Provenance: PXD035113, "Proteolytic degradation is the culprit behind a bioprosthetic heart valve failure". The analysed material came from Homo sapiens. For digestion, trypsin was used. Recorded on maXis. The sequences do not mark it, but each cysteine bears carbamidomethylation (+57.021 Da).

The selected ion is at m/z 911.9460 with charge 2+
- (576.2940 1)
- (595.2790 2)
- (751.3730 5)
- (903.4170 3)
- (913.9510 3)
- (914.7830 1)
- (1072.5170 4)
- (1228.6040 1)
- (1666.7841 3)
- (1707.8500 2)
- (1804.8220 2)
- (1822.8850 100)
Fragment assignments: y6 at 576.2940; y11 at 1072.5170; y13 +GV at 1228.6040; y16 +DWH at 1666.7841; b4 at 595.2790; b6 +GV at 751.3730; parent-NH3++ at 903.4170; parent at 1822.8850
Possible peptides:
1. RDWHGVPGQVDAAMAGR, 0.90
Elemental formula: C77H119N27O23S | Monoisotopic mass: 1821.8693 Da | Bond coverage: 4 of 16 | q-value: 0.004 | Source protein: Vitronectin (VTN, P04004) | Location: 337-353 | Protein's organism: Homo sapiens | Measured neutral mass: 1821.877 Da | Cleavage: one end was not made by the enzyme | Order not fixed by the main ion series: D2-H4, G5-V6, P7-D11, A12-R17